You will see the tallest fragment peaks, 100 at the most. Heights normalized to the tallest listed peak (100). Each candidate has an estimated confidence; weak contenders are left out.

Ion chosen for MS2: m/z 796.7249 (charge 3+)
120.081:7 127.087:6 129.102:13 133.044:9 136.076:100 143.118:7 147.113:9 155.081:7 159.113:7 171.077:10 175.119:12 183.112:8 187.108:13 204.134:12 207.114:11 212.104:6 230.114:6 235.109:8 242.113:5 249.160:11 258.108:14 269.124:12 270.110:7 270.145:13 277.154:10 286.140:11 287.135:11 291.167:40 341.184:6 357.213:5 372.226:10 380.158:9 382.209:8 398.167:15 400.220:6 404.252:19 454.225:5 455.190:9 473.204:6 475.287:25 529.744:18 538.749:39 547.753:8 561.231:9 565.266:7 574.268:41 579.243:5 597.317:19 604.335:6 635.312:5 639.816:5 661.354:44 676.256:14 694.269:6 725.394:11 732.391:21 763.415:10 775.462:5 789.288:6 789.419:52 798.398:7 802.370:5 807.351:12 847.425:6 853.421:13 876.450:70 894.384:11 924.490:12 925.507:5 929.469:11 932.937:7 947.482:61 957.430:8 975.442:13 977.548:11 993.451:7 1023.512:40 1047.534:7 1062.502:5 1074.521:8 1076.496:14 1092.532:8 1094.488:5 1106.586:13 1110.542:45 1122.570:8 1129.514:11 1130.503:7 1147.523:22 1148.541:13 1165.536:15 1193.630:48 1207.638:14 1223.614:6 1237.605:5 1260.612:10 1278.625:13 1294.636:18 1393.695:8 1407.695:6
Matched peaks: y1 +K at 147.113; y2 +G at 204.134; y3 +S at 291.167; y4 +L at 404.252; y5 +A at 475.287; y6 +E at 604.335; y7 +G at 661.354; y8 +A at 732.391; y9 +G at 789.419; y10 +S at 876.450; y11 +A at 947.482; y12 +Y at 1110.542; y13 +L at 1223.614; b5 at 579.243; b6 +D at 694.269; b7 +L at 807.351; b8 +S at 894.384; b9 +V at 993.451; b10 +T at 1094.488; b11 +A at 1165.536; b12 +L at 1278.625; y1-H2O at 129.102; y2-NH3 at 187.108; y11-H2O at 929.469; y12-H2O at 1092.532; b3-H2O at 270.110; b4-H2O at 398.167; b5-H2O at 561.231; b6-H2O at 676.256; b9-H2O at 975.442; b10-H2O at 1076.496; b11-H2O at 1147.523; b12-H2O at 1260.612; int(YA-CO) at 207.114; int(TQ-H2O) at 212.104; int(TQ) at 230.114; int(YA) at 235.109; int(LY-CO) at 249.160; int(AGE) at 258.108; int(GTQ-H2O) at 269.124; int(LY) at 277.154; int(GTQ) at 287.135; imm Y at 136.076
Rank 1: EGTQYDLSVTALYASGAGEALSGK
Probability correct: 99%
Mods: none; Protein match: Collagen alpha-1(XII) chain (Col12a1, Q60847); Location: 875-898; Observed mass: 2387.153 Da; Residues whose order the peaks leave open: E1-Y5

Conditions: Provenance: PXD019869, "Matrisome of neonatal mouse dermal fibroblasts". Derived from Mus musculus. Experimental condition: material: extracellular matrix deposited by neonatal dermal fibroblasts; genotype: wild type; extract: decellularized matrix, urea solubilized, deglycosylated, Lys-C/trypsin digest. Protease used: trypsin. The mass spectrometer used for acquisition was LTQ Orbitrap Velos.